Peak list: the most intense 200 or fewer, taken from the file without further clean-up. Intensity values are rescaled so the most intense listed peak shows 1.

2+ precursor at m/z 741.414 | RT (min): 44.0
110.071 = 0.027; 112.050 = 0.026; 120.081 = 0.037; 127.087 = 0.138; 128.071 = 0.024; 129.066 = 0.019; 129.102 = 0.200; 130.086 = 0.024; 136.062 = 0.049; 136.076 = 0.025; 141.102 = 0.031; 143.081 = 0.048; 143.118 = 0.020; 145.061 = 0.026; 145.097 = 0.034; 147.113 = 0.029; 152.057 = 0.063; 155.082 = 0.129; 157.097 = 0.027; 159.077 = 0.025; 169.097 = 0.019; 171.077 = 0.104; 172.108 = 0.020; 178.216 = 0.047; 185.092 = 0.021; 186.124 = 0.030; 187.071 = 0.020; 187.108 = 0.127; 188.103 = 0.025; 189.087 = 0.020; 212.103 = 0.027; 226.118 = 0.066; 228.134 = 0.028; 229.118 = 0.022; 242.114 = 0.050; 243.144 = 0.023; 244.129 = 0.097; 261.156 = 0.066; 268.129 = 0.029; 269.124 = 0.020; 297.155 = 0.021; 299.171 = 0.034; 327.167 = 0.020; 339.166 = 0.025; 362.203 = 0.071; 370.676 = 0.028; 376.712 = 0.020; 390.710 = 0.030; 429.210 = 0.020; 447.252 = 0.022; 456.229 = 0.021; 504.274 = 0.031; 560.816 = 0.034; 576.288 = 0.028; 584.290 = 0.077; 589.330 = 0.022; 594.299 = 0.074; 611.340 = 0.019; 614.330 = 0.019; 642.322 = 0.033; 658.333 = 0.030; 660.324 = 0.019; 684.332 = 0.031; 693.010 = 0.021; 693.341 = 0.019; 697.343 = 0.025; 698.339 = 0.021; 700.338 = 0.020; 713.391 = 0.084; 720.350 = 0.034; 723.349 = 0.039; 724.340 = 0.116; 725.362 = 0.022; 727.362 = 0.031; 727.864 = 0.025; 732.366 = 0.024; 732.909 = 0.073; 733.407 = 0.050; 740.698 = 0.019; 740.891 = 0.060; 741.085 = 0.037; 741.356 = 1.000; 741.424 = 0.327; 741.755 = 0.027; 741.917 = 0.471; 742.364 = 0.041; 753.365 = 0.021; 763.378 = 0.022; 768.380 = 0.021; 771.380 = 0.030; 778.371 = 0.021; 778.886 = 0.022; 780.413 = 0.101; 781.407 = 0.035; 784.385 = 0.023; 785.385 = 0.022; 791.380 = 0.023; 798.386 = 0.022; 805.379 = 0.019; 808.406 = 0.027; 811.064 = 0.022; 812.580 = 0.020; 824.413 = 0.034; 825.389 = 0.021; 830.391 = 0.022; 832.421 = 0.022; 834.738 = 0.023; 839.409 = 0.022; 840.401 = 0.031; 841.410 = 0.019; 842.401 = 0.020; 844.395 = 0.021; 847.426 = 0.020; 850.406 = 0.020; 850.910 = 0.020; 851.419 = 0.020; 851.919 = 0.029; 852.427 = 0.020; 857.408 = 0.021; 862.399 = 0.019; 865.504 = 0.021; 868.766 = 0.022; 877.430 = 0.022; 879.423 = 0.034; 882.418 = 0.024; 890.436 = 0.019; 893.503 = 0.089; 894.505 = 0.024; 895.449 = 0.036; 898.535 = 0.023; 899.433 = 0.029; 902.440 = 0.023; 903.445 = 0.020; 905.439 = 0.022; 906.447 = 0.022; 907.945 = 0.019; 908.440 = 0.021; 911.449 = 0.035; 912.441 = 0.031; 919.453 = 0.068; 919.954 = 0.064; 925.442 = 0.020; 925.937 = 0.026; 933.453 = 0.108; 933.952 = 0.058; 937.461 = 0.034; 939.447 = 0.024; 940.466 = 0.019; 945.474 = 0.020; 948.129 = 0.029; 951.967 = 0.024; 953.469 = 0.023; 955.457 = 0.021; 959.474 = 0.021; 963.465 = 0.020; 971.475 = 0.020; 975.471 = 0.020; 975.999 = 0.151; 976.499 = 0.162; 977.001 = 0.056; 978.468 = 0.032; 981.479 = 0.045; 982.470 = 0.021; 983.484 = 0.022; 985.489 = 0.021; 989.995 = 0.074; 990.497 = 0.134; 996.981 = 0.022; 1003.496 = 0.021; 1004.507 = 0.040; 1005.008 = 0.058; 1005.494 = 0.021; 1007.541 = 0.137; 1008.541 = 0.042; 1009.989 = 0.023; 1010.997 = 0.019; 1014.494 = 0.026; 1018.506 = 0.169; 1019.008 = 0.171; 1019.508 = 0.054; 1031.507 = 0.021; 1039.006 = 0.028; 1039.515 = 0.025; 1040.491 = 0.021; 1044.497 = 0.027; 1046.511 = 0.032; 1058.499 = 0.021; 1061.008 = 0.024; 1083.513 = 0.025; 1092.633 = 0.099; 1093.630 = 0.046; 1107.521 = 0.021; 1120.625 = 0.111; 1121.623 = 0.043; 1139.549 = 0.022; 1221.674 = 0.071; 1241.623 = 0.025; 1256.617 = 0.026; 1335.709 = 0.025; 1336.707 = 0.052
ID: RGQNQPVLNITNK, confident
Modifications: none
Calculated mass: 1480.8110 Da
Share of listed intensity explained: 18%
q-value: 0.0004
From protein: Carbamoyl-phosphate synthase [ammonia], mitochondrial (CPS1, P31327)
Protein's organism: Homo sapiens
Labelled peaks:
mz,ion
129.102,y1-H2O
130.086,y1-NH3
147.113,y1
243.144,y2-H2O
244.129,y2-NH3
261.156,y2
362.203,y3
390.710,b7++
447.252,b8++
456.229,b4
504.274,b9++
560.816,b10++
584.290,b5
589.330,y5
611.340,b11++
732.909,parent-NH3++
733.407,parent-NH3++ isotope
763.378,b7-NH3
780.413,b7
865.504,a8
893.503,b8
894.505,b8 isotope
898.535,y8
1007.541,b9
1008.541,b9 isotope
1092.633,a10
1093.630,a10 isotope
1120.625,b10
1121.623,b10 isotope
1221.674,b11
1335.709,b12

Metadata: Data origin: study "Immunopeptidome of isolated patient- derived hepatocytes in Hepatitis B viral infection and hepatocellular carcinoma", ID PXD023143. Taxon: Homo sapiens. Experimental condition: extract: HLA-I bound peptides (immunoprecipitation). The spectra come from peptides that were not subjected to protease digestion. Mass spectrometer: Orbitrap Fusion Lumos. Fragmentation method: HCD.